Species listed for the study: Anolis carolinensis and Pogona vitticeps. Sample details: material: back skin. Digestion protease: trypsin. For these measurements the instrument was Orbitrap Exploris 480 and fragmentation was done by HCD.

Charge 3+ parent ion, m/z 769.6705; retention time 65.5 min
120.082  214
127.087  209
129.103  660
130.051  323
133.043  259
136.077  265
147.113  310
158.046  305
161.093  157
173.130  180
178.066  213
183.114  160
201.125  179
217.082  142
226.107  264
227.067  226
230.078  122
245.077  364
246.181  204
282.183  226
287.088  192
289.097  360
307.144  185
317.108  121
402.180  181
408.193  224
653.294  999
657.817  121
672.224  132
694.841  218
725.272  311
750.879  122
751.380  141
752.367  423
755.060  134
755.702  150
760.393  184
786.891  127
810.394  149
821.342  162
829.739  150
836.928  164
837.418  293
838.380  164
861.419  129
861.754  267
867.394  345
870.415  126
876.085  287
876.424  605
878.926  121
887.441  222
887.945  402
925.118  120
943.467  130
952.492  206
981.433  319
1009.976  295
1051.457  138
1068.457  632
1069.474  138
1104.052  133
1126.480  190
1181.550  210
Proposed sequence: TSDSGNYIC[Carbamidomethyl]QLSNDVGSTTC[Carbamidomethyl]K
Probability correct: 0.99
Molecular formula: C91H147N27O39S2
Matched intensity: 37%
Backbone bonds with an ion: 10 of 20
Neutral mass: 2305.990 Da
Order not fixed by the main ion series: T1-Y7, I8-Q10, G16-T18
Fragment ions:
- 653.294: y6
- 129.103: y1-18
- 1068.457: y10
- 752.367: y7
- 867.394: y8
- 981.433: y9
- 725.272: b7
- 147.113: y1
- 136.077: Y immonium
- 133.043: C(cam) immonium
- 408.193: y3
- 1181.550: y11
- 307.144: y2
- 402.180: internal IC[Carbamidomethyl]Q
- 821.342: b8-17
- 161.093: a2
- 317.108: internal SND